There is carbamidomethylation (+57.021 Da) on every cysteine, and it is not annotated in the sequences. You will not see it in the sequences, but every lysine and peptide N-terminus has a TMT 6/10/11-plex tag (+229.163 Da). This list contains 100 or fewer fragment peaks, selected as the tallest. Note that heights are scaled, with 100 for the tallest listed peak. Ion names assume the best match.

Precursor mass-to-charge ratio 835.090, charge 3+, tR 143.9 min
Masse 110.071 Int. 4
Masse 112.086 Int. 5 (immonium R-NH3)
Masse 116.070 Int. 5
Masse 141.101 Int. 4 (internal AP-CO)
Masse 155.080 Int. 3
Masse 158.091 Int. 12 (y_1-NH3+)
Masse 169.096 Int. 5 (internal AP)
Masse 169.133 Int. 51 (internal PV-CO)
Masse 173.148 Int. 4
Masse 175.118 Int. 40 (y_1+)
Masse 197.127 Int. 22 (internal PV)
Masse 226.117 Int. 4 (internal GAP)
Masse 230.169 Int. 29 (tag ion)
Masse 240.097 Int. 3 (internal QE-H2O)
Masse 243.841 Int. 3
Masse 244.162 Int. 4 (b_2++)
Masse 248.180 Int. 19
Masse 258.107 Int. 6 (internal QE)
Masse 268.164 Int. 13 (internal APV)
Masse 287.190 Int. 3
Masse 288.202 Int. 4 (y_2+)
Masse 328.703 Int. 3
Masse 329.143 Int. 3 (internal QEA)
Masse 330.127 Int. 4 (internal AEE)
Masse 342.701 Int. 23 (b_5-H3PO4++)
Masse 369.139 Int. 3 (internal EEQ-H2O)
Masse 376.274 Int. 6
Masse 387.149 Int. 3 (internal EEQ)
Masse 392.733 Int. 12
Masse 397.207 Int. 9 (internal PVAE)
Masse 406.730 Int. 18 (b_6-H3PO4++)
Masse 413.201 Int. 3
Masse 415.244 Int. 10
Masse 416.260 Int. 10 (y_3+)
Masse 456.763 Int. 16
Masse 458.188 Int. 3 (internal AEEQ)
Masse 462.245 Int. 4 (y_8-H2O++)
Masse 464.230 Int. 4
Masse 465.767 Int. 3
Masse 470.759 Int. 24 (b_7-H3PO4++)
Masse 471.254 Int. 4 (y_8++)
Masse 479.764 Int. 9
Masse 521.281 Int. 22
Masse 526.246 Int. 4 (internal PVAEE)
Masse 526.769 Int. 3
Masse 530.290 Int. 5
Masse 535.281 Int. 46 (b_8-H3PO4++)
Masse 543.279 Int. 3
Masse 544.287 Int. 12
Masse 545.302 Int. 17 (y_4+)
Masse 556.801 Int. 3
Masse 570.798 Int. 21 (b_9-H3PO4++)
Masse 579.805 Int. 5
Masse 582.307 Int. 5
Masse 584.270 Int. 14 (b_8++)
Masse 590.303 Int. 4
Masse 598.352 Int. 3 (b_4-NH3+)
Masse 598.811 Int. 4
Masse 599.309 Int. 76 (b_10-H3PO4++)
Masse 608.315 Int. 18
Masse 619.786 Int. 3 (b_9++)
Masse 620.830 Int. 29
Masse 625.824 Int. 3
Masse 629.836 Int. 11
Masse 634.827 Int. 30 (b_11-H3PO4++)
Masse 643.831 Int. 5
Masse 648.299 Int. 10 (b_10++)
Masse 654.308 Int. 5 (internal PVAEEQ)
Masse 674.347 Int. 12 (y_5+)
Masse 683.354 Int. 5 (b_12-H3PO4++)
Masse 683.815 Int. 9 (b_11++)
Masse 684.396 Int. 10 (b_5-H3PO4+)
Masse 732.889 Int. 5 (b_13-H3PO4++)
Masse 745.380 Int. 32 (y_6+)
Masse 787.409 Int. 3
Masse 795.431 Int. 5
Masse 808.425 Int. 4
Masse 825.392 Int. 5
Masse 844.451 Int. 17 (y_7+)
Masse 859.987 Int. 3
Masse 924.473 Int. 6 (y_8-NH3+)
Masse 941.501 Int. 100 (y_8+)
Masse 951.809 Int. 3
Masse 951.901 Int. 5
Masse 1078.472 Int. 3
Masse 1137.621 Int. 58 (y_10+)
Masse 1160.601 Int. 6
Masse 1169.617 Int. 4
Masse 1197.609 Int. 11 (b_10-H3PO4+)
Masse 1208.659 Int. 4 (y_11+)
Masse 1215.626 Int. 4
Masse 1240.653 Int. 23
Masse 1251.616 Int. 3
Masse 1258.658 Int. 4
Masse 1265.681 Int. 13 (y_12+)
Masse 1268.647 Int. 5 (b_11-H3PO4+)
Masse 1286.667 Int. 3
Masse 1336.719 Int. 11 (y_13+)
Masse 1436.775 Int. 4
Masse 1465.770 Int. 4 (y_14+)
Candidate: TRAGS(+79.97)QQEAGAPVPVAEEQLR
Match probability: 70%
Lower-ranked matches: T(+79.97)RAGSQQEAGAPVPVAEEQLR, 30%
Positional isomers that this scan does not fully resolve.
Source protein: EF-1-gamma C-terminal domain-containing protein (CHLRE_16g690991v5, A0A2K3CW94)
Precursor neutral mass: 2502.248 Da

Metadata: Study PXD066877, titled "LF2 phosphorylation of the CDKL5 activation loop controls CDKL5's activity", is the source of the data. Derived from Chlamydomonas reinhardtii. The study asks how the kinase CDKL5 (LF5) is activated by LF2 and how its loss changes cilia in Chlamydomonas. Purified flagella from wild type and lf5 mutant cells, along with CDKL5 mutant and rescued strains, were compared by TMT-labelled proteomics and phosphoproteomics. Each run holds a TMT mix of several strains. The sample: method: TMT 6-plex, Q Exactive Plus. The digest was prepared with trypsin. The experiment used HCD for fragmentation.